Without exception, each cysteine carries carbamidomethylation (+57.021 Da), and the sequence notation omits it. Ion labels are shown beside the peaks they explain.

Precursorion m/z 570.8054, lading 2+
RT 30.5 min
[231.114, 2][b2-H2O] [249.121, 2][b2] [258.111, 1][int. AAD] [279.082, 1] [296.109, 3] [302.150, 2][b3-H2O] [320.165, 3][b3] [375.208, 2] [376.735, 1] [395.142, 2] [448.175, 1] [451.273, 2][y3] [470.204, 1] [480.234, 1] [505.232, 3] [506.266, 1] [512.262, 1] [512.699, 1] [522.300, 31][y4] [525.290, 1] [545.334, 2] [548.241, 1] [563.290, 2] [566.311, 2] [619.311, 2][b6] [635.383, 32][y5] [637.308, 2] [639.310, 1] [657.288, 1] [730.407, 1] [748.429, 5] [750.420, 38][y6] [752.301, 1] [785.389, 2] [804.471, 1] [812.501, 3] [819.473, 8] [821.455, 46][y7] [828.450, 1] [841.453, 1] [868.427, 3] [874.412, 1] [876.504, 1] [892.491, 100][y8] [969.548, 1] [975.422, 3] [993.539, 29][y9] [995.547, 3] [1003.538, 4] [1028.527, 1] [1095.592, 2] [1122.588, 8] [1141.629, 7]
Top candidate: FTAADIAYLR
Est. probability: 0.99
Elemental formula: C53H81N13O15
Error: -1.1 ppm
Explained intensity: 76%
Measured neutral mass: 1139.596 Da
Stretches of unproven order: Y8-R10

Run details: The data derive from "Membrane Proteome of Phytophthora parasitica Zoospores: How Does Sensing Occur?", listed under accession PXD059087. Biological source: Phytophthora nicotianae. Recorded for this sample: material: zoospore flagella membrane fraction; time: zoospore stage; medium: V8 liquid medium, then 2% water agar for 7 days, zoospores released in water; extract: membrane-enriched (Mem-PER), SDS-PAGE gel band in-gel tryptic digest. Proteolysis: trypsin. The spectra were recorded on timsTOF Pro.